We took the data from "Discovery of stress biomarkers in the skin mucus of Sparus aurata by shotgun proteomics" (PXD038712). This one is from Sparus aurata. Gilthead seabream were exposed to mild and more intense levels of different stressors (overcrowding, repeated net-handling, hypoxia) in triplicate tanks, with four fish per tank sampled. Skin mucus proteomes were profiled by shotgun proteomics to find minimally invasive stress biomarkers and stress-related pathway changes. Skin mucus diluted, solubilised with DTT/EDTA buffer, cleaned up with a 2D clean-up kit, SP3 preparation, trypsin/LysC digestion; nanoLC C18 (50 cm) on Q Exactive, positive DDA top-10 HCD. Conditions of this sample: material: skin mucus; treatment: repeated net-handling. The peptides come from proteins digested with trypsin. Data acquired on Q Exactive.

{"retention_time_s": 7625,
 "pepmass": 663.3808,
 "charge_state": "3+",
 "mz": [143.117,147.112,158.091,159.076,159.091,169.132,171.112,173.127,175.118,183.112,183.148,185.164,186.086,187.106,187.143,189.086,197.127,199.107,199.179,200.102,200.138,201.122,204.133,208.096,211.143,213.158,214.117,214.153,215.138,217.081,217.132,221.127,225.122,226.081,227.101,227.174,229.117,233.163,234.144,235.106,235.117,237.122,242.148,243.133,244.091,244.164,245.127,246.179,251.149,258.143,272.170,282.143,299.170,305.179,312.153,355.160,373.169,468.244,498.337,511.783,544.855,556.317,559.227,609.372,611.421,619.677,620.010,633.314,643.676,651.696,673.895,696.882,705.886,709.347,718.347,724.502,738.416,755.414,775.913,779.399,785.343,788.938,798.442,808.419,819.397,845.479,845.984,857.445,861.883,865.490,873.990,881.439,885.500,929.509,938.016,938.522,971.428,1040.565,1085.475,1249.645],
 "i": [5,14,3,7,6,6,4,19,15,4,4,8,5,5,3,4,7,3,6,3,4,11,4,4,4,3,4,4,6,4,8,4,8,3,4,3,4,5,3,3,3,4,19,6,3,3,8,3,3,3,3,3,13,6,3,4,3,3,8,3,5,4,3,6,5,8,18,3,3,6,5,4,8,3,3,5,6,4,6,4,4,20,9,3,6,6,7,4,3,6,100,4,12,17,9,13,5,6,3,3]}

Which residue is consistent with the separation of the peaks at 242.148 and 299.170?
Here the gap is 57.022, a match for glycine (G) with its residue mass of 57.021.

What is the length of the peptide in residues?
The peptide has 17 residues.

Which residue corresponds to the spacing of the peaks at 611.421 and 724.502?
Gap 113.081: leucine or isoleucine (L/I), residue mass 113.084.

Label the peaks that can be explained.
y1 +R	175.118
y4 +PLL	498.337
y5 +L	611.421
y6 +L	724.502
y9^2 +RAH	544.855
y10^2 +E	609.372
y11^2 +E	673.895
y12^2 +E	738.416
y13^2 +T	788.938
y14^2 +L	845.479
y15^2 +G	873.990
y16^2 +Q	938.016
b2 +IQ	242.148
b3 +G	299.170
y1-NH3	158.091
y16-NH3^2	929.509
b2-NH3	225.122
b3-NH3	282.143
a2	214.153
y14^2 M+1	845.984
y16^2 M+1	938.522

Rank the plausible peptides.
IQGLTEEERAHLLPLLR 99%

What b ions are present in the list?
b2 and b3.

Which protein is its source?
Pterin-4-alpha-carbinolamine dehydratase (PCBD1, A0A671XME6), residues 8 to 24.

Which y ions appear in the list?
y1, y4, y5, y6, y9, y10, y11, y12, y13, y14, y15 and y16.